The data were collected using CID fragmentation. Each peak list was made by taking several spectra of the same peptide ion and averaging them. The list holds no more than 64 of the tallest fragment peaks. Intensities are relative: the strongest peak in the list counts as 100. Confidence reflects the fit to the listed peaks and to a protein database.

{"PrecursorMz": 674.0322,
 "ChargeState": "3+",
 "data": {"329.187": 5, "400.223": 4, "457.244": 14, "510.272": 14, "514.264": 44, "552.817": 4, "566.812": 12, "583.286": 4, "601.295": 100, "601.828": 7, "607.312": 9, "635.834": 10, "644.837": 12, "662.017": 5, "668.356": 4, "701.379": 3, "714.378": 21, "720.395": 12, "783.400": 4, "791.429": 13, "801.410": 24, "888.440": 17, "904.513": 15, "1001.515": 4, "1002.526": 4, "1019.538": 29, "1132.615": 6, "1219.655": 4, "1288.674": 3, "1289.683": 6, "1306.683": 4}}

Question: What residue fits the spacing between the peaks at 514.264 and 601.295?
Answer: Gap of 87.031 observed, consistent with residue mass 87.032 for serine (S).

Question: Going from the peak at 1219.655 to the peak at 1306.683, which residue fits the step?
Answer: The gap amounts to 87.028; the matching residue is serine (S) at residue mass 87.032.

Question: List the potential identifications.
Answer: N(deam)GAIHLLALDLSSLSGGAPGR
Est. probability: 99%

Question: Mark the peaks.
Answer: 329.187 [y3 +PGR], 400.223 [y4 +A], 457.244 [y5 +G], 514.264 [y6 +G], 601.295 [y7 +S], 714.378 [y8 +L], 801.410 [y9 +S], 888.440 [y10 +S], 1001.515 [y11 +L], 607.312 [b6], 720.395 [b7 +L], 791.429 [b8 +A], 904.513 [b9 +L], 1019.538 [b10 +D], 510.272 [b10 2+], 1132.615 [b11 +L], 566.812 [b11 2+], 1219.655 [b12 +S], 1306.683 [b13 +S], 583.286 [y7-H2O], 783.400 [y9-H2O], 1288.674 [b13-H2O], 644.837 [b13-H2O 2+], 701.379 [b14-H2O 2+], 1002.526 [y11 13C]

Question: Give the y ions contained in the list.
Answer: y3, y4, y5, y6, y7, y8, y9, y10 and y11.

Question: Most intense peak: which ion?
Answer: m/z 601.295, ion y7, the last 7 residues (SGGAPGR), charge 1+.